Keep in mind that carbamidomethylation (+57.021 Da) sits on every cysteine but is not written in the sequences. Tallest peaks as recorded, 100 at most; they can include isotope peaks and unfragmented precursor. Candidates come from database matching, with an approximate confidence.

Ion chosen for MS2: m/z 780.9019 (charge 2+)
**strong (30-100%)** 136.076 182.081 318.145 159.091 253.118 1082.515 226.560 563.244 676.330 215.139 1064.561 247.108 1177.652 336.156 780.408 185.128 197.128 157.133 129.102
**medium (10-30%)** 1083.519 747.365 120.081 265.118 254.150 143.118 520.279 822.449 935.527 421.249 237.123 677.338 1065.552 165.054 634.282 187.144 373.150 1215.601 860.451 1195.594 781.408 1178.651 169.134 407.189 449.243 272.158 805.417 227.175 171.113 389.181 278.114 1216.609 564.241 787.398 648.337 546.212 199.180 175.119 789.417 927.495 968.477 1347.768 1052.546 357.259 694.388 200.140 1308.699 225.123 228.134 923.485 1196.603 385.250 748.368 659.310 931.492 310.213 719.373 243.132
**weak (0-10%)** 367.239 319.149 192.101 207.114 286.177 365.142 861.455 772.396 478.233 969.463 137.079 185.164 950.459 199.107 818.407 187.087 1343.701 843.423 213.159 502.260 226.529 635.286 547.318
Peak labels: 182.081 -> y1 +Y, 253.118 -> y2 +A, 843.423 -> y7, 265.118 -> b2 +YT, 336.156 -> b3 +A, 449.243 -> b4 +I, 520.279 -> b5 +A, 805.417 -> b8 +PTS, 968.477 -> b9 +Y, 1082.515 -> b10 +N, 1195.594 -> b11 +I, 1308.699 -> b12 +L, 247.108 -> b2-H2O, 318.145 -> b3-H2O, 502.260 -> b5-H2O, 787.398 -> b8-H2O, 950.459 -> b9-H2O, 237.123 -> a2, 772.396 -> precursor-NH3^2+, 286.177 -> int(TAI), 478.233 -> int(SYNI), 563.244 -> int(PTSYN), 676.330 -> int(PTSYNI), 136.076 -> imm. Y, 137.079 -> imm. Y M+1, 319.149 -> b3-H2O M+1, 677.338 -> int(PTSYNI) M+1, 1083.519 -> b10 M+1, 1196.603 -> b11 M+1
Possible sequences:
1. YTAIAPTSYNILAY: 0.99
Chemical formula: C74H109N15O22
Monoisotopic mass: 1559.7872 Da
Precursor mass error: +1.3 ppm
Backbone bonds with an ion: 11 of 13
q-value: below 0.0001
From protein: Uncharacterized protein (Ferpe_1343, H9UD27)
Location: 522-535
Precursor neutral mass: 1559.789 Da

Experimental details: Organism of origin: Fervidobacterium pennivorans DSM 9078. Sample details: strain: DSM 9078; genome: CP003260. Proteolysis: trypsin. Data were collected on Orbitrap Exploris 480.